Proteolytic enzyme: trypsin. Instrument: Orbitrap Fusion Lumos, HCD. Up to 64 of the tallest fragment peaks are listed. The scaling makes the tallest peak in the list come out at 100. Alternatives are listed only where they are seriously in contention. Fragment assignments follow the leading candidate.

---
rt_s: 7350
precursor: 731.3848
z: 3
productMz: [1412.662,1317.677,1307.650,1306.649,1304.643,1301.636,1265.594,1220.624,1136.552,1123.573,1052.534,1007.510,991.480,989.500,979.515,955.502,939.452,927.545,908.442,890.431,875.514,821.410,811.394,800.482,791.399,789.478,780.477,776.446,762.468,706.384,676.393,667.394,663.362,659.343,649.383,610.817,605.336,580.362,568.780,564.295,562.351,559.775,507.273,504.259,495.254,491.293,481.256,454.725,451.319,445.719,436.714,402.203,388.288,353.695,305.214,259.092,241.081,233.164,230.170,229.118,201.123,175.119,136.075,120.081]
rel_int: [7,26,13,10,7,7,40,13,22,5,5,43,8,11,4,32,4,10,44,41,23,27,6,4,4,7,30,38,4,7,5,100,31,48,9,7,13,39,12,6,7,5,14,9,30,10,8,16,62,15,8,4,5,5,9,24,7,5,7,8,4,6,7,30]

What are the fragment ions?
451.319 y(1) +K(+304.21), 580.362 y(2) +E, 667.394 y(3) +S, 780.477 y(4) +L, 927.545 y(5) +F, 491.293 b(1) +(+304.21)-W, 605.336 b(2) +N, 706.384 b(3) +T, 821.410 b(4) +D, 908.442 b(5) +S, 1007.510 b(6) +V, 1136.552 b(7) +E, 1265.594 b(8) +E, 1412.662 b(9) +F, 562.351 y(2)-18, 649.383 y(3)-18, 762.468 y(4)-18, 890.431 b(5)-18, 989.500 b(6)-18, 979.515 a(6), 201.123 internal-LS, 229.118 internal-VE, 241.081 internal-EE-18, 259.092 internal-EE, 120.081 imm F, 305.214 tag ion

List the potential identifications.
(+304.21)-WNTDSVEEFLSEK(+304.21) (prob. 0.99)

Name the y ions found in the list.
y1, y2, y3, y4 and y5.